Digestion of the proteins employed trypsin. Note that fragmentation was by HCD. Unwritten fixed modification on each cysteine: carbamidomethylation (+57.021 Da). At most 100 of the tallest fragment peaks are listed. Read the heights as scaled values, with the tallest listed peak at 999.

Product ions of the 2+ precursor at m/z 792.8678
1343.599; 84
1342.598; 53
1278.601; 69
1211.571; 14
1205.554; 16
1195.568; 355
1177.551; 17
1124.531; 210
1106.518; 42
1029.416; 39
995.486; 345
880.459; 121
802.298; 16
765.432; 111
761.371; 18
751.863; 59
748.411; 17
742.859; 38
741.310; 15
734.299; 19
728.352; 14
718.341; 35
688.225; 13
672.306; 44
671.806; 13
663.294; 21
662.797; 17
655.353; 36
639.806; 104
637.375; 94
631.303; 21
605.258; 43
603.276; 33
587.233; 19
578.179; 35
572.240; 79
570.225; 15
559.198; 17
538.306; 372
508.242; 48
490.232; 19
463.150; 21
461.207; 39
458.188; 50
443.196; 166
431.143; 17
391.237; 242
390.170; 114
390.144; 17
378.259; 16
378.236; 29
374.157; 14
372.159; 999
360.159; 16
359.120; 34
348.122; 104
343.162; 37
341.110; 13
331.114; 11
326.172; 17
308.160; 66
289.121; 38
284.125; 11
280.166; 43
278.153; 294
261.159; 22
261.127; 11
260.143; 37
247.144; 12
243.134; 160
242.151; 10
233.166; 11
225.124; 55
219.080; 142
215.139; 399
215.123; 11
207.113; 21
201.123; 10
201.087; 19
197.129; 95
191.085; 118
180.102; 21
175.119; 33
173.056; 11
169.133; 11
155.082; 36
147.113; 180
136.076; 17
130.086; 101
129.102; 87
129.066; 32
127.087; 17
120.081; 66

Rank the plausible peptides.
EIM(ox)AEDDQVFLMK
Confidence: 99%

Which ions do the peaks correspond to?
120.081 [F immonium]; 129.102 [y1-H2O]; 130.086 [y1-NH3]; 147.113 [y1]; 191.085 [internal M(ox)A-CO]; 201.087 [internal AE]; 215.139 [a2]; 219.080 [internal M(ox)A]; 225.124 [b2-H2O]; 233.166 [internal FL-CO]; 243.134 [b2]; 247.144 [internal VF]; 260.143 [y2-H2O]; 261.127 [y2-NH3]; 261.159 [internal FL]; 278.153 [y2]; 326.172 [b3-CH4SO]; 343.162 [internal DQV]; 348.122 [internal M(ox)AE]; 359.120 [internal DDQ]; 372.159 [b3-H2O]; 390.170 [b3]; 391.237 [y3]; 431.143 [internal AEDD]; 443.196 [b4-H2O]; 458.188 [internal DDQV]; 461.207 [b4]; 463.150 [internal M(ox)AED]; 490.232 [internal DQVF]; 538.306 [y4]; 572.240 [b5-H2O]; 637.375 [y5]; 639.806 [y11-CH4SO++]; 662.797 [y11-H2O++]; 663.294 [y11-NH3++]; 671.806 [y11++]; 728.352 [y12++]; 748.411 [y6-NH3]; 765.432 [y6]; 802.298 [b7-H2O]; 880.459 [y7]; 995.486 [y8]; 1029.416 [b9-H2O]; 1106.518 [y9-H2O]; 1124.531 [y9]; 1177.551 [y10-H2O]; 1195.568 [y10]; 1278.601 [y11-CH4SO]; 1342.598 [y11]; 1343.599 [y11 13C]

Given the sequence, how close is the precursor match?
Taking 792.8678 as the calculated m/z, the error equals -0.1 ppm.

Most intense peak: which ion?
The signal at m/z 372.159 corresponds to b3-H2O, namely the first 3 residues (EIM), charge 1+ after loss of water.